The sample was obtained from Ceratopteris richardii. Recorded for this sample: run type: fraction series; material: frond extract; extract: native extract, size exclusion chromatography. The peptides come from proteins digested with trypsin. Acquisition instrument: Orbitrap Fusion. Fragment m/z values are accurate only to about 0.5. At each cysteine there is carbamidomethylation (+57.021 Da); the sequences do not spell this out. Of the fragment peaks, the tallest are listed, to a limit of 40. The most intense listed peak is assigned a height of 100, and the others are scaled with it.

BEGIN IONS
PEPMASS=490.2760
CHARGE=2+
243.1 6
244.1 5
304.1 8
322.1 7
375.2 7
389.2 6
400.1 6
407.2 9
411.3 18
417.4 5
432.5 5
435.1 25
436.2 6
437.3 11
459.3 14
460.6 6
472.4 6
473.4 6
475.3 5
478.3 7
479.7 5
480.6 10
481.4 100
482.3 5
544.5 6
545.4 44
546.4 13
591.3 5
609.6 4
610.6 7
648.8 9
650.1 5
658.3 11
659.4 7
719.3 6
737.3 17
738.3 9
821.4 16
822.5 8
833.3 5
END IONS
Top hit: GTYLGVIEK
Confidence: almost certain
Modified residues: none; Elemental formula: C45H74N10O14; Matched intensity: 61%; Cleavages seen: 5 of 8; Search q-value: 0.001; Protein's organism: Ceratopteris richardii; Precursor neutral mass: 978.537 Da; Order not fixed by the main ion series: G1-T2, G5-V6, I7-E8
Explained peaks:
ion	m/z
b3-H2O	304.1
b3	322.1
y3	389.2
a4	407.2
y7++	411.3
b4	435.1
b4 isotope	436.2
precursor-H2O++	481.4
y5	545.4
y5 isotope	546.4
b6	591.3
y6	658.3
y7	821.4
y7 isotope	822.5
b8	833.3